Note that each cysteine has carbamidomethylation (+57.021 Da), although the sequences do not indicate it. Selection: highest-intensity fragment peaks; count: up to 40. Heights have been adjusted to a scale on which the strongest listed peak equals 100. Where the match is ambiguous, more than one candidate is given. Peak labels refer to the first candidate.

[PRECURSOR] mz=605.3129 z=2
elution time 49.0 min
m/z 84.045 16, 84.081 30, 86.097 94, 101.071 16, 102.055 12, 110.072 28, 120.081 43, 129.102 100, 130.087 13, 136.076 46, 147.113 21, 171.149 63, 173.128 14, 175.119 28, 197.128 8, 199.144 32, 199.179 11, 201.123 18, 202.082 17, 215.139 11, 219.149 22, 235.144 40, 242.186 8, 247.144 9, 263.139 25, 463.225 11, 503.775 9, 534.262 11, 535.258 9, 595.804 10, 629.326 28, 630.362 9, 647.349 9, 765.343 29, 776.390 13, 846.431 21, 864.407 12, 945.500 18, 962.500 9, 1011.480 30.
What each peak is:
* 147.113 = y(1)
* 535.258 = y(4)
* 765.343 = y(6)
* 864.407 = y(7)
* 1011.480 = y(8)
* 199.144 = b(2)
* 129.102 = y(1)-H2O
* 130.087 = y(1)-NH3
* 171.149 = a(2)
* 84.045 = E-H2O immonium
* 84.081 = K-NH3 immonium
* 101.071 = Q immonium
* 102.055 = E immonium
* 120.081 = F immonium
Suggested sequence: VVFVTEQMEK (99%)
Modifications: none
Elemental formula: C54H88N12O17S
Precursor mass error: +0.1 ppm
Explained intensity: 45%
Cleavages seen: 5 of 9
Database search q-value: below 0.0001
Source protein: Prefoldin subunit 5 (100116199, A0A7M7LK25)
Position in protein: 117-126
Organism: Nasonia vitripennis
Residues whose order the peaks leave open: T5-E6, Q7-E9
Probably mixed in: LKLDEIHSVELAGGSSR/3 at m/z 604.33, with y(1) 175.119, b(2) 242.186, y(5) 463.225, y(6) 534.262, y(7) 647.349, y(8) 776.390

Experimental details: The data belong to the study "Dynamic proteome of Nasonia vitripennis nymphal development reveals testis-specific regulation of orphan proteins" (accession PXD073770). Sample organism: Nasonia vitripennis. Protein cleavage by trypsin. Data acquired on Q Exactive HF.